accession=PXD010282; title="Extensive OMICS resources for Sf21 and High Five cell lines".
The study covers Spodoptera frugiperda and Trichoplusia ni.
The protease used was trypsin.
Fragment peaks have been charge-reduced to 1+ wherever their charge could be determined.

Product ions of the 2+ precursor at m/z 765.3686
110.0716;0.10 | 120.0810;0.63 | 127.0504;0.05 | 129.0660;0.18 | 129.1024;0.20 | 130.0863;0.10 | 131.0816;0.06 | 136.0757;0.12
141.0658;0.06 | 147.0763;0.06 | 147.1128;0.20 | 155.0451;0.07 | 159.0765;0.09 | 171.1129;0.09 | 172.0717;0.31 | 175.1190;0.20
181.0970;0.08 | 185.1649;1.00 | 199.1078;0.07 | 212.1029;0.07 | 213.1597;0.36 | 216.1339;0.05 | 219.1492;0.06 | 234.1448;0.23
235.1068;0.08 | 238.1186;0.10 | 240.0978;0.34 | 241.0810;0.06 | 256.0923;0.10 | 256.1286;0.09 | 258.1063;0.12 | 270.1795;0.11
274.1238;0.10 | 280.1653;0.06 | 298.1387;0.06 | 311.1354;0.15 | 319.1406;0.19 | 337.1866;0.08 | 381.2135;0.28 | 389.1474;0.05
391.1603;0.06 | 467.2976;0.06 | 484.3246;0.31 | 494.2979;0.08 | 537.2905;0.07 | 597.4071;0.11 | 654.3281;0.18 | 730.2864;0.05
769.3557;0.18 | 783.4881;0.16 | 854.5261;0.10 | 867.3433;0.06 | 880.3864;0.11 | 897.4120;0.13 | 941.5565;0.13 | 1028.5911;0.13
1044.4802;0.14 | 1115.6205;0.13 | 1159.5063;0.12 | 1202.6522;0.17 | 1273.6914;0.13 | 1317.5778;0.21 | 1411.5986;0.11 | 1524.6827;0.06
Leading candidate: VLGTDFQDC[Carbamidomethyl]IFSK (99%)
Modifications: carbamidomethylation on C9
Monoisotopic mass: 1528.7232 Da
Share of listed intensity explained: 52%
Cleavages seen: 11 of 12
Precursor neutral mass: 1528.723 Da
Explained peaks: y1 147.1128, y2 234.1448, y3 381.2135, y4 494.2979, y5 654.3281, y6 769.3557, y7 897.4120, y8 1044.4802, y9 1159.5063, y11 1317.5778, b2 213.1597, b3 270.1795, y1-H2O 129.1024, y1-NH3 130.0863, y2-H2O 216.1339, y7-NH3 880.3864, a2 185.1649, int(GT-CO) 131.0816, int(GT-H2O) 141.0658, int(GT) 159.0765, int(LG) 171.1129, int(FS) 235.1068, int(C[Carbamidomethyl]I) 274.1238, int(DC[Carbamidomethyl]I) 389.1474, int(DFQ) 391.1603, Imm-F 120.0810